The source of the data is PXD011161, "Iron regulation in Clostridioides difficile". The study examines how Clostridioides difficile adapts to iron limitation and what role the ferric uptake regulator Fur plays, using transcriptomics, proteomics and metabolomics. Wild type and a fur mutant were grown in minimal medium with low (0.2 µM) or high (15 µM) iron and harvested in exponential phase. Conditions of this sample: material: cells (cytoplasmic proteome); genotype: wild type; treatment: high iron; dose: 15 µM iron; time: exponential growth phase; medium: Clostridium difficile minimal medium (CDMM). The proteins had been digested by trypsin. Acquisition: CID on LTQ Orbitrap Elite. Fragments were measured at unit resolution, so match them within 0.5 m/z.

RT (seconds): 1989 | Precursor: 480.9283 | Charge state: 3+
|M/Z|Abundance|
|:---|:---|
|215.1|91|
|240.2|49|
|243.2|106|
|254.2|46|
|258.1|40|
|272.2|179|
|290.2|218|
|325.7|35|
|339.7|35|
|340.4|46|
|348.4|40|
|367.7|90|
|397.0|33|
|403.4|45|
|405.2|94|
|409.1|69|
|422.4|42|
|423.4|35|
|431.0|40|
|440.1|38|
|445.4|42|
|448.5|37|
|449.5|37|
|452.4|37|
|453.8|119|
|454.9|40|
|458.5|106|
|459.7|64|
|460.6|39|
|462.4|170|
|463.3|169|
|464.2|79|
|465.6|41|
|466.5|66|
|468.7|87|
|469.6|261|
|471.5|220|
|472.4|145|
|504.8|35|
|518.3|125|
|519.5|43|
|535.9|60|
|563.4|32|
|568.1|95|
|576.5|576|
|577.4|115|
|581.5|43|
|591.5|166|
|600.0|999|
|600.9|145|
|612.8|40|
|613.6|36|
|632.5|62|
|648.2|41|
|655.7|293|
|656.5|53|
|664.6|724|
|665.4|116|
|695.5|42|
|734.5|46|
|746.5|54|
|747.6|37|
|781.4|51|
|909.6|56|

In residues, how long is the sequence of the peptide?
Number of residues: 12.

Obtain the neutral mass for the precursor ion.
Computed: 1439.763 Da. Method: (m/z − 1.00728) × 3.

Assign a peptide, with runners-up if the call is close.
IEKPINNNLDE(+14.02)K (probable)

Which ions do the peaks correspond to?
a2+	215.1
b2+	243.2
y2-H2O+	272.2
y2+	290.2
b6++	348.4
y3+ or b7++	405.2
b8++	462.4
y4+	518.3
y9++	535.9
b5-H2O+	563.4
b10++	576.5
b5+	581.5
y10++	600.0
y11++	664.6
b6+	695.5
y6+	746.5

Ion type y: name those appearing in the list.
y2, y4, y6, y9, y10 and y11.

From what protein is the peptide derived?
SPOR domain-containing protein (KRQ00_003633, A0A9P4DBA7), residues 528 to 539 (shared; other genes: 8).

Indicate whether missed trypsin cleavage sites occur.
No.